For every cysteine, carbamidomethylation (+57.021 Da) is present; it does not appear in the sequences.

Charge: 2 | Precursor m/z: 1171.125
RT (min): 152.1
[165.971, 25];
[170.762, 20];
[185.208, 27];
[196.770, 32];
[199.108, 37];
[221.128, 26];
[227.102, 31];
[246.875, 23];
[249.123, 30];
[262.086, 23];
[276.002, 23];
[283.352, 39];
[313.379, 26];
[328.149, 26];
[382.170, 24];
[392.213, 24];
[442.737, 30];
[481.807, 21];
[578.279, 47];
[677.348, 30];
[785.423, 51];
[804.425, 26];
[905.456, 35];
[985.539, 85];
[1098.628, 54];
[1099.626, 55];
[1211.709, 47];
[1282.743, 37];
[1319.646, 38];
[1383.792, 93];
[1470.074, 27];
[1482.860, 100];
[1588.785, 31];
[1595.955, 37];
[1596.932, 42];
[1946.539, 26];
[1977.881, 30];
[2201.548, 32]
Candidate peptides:
* DGPSAGCTIVTALLSLATNQPVR (prob. 90%)
Mods: only the fixed ones
Monoisotopic mass: 2340.2107 Da
Backbone bonds with an ion: 8 of 22
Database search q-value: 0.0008
Taxon: Dicentrarchus labrax
Observed mass: 2340.235 Da
Ions assigned: y14 (1482.860), y13 (1383.792), y9 (985.539), y10 13C (1099.626), y10 (1098.628), y7 (785.423), y11 (1211.709), y15 (1595.955), y12 (1282.743)

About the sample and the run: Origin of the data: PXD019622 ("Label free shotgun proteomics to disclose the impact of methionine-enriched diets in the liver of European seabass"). The sample originates from Dicentrarchus labrax. Experimental condition: material: liver; time: 85 days of feeding. Cleaved with trypsin. The instrument was Q Exactive.